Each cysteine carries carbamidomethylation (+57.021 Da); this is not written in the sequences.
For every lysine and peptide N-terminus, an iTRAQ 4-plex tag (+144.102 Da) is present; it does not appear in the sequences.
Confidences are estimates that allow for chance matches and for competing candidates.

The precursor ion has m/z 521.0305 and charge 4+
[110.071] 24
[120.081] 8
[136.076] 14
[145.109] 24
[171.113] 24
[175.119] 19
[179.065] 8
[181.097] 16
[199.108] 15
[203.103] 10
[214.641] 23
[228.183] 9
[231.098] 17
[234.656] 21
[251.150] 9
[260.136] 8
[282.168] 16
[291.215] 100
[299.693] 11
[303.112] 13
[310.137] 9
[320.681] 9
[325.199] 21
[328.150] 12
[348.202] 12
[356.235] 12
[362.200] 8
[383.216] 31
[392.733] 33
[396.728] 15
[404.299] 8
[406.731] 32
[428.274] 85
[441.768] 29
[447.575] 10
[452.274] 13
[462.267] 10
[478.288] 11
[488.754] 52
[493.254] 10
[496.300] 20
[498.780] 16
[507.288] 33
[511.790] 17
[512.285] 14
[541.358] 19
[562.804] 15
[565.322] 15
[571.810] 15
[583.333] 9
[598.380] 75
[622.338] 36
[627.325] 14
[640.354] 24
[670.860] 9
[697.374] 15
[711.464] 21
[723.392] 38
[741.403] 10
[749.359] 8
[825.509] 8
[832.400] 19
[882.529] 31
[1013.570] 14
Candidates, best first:
- HTISGTPTEMGNLGLHK (99%)
Formula: C84[13C]6H149N25[15N]2O27S
Intensity explained: 70%
From protein: EF-hand domain-containing family member B (Efhb, Q8CDU5)
Taxon: Mus musculus
Neutral mass: 2080.093 Da
Ions assigned:
  291.215 y1
  428.274 y2
  598.380 y4
  723.392 b6-H2O
  622.338 y10++
  507.288 y8++
  882.529 y7
  383.216 b2
  441.768 y7++
  110.071 H immonium
  171.113 int LG
  145.109 whole tag
  640.354 b5
  214.641 y2++
  711.464 y5
  496.300 b3
  541.358 y3
  231.098 int TE
  181.097 int TP-H2O
  498.780 y8-NH3++
  282.168 b1
  199.108 int TP
  571.810 y9++
  565.322 b4-H2O
  562.804 y9-H2O++
  1013.570 y8
  303.112 int MGN
  328.150 int PTE
  356.235 y5++
  299.693 y4++
  478.288 b3-H2O
  741.403 b6
  203.103 int TE-CO
  447.575 y11+++
  670.860 y11++
  583.333 b4
  251.150 int LH
  320.681 b5++
  825.509 y6
  362.200 b6-H2O++

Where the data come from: Sample species: Mus musculus. Sample conditions: material: sperm; itraq mix: Cmtm4 knockout and wild type. Protease: trypsin. Instrument = Q Exactive.